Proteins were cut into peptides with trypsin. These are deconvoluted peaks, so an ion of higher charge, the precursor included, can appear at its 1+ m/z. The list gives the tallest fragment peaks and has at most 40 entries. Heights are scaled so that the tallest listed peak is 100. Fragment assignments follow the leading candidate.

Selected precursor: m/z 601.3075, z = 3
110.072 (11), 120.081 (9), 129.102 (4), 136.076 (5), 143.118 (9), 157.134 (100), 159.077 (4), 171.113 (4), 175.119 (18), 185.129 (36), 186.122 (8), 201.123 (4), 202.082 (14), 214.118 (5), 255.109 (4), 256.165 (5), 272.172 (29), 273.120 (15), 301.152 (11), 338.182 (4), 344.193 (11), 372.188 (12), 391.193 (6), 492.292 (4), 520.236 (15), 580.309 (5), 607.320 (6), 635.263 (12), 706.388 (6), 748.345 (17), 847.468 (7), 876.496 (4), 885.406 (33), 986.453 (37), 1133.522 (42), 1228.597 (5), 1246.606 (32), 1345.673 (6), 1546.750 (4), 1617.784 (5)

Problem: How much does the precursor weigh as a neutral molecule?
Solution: 1800.901 Da [(m/z − 1.00728) × 3].

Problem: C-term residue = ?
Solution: Arginine [R].

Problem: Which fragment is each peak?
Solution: immonium H (110.07), immonium F (120.08), a2 (157.13), internal AS (159.08), y1 (175.12), b2 (185.13), internal NV-CO (186.12), internal SN (202.08), internal NV (214.12), internal ASN-H2O (255.11), b3 (256.17), internal ASN (273.12), internal SNV (301.15), internal ASNV (372.19), y3 (391.19), y4 (520.24), y5 (635.26), y6 (748.35), y7 (885.41), y8 (986.45), y9 (1133.52), y10-H2O (1228.60), y10 (1246.61), y11 (1345.67), y13 (1546.75), y14 (1617.78)

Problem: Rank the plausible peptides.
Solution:
1. AIASNVLFTHLDESER (0.99)

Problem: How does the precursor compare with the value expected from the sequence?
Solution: Compared with the calculated m/z (601.3075), the error amounts to 0.0 ppm.

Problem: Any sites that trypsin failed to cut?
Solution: Zero.

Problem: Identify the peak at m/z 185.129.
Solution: m/z: 185.129 | Ion: b2 | Description: the first 2 residues (AI), charge 1+

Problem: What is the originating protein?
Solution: DNA 3'-5' helicase (SFRICE_000873, A0A2H1VNZ1, Spodoptera frugiperda), residues 32 to 47; number of other genes with the same peptide: 2.